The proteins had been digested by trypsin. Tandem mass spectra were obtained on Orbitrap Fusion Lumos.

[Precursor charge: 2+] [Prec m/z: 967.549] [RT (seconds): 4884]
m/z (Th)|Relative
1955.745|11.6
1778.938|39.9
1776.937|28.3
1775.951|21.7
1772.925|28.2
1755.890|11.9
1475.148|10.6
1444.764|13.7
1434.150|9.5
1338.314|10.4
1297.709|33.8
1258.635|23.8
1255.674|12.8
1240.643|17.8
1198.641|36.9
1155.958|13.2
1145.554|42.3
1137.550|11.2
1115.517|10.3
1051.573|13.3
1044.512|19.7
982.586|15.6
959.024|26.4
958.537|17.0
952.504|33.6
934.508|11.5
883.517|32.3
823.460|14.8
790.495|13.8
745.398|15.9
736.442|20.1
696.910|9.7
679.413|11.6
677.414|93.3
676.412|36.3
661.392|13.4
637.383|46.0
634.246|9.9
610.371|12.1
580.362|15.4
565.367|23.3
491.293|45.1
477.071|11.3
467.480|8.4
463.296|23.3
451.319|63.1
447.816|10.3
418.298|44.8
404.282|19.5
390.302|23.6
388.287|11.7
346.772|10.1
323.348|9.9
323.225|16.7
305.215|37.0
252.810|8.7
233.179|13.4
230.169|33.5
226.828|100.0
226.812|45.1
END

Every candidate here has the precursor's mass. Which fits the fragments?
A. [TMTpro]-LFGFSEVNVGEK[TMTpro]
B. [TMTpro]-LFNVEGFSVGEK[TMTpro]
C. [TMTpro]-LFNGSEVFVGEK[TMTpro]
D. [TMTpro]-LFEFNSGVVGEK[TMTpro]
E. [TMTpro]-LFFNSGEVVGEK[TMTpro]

Option C, [TMTpro]-LFNGSEVFVGEK[TMTpro]. Matched b and y ions: 8 for A, 10 for B, 14 for C, 8 for D and 8 for E.

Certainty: almost certain
Fragment assignments: y1 at 451.32; y3 at 637.38; b1 at 418.30; cleaved tag at 305.22; b8 at 1198.64; b9 at 1297.71; b6 at 952.50; y5 at 883.52; parent-NH3^2 at 959.02; a1 at 390.30; b2 at 565.37; parent-H2O^2 at 958.54; y6 at 982.59; y2 at 580.36; b5 at 823.46; b3-H2O at 661.39; b7 at 1051.57; y9 at 1255.67; b3 at 679.41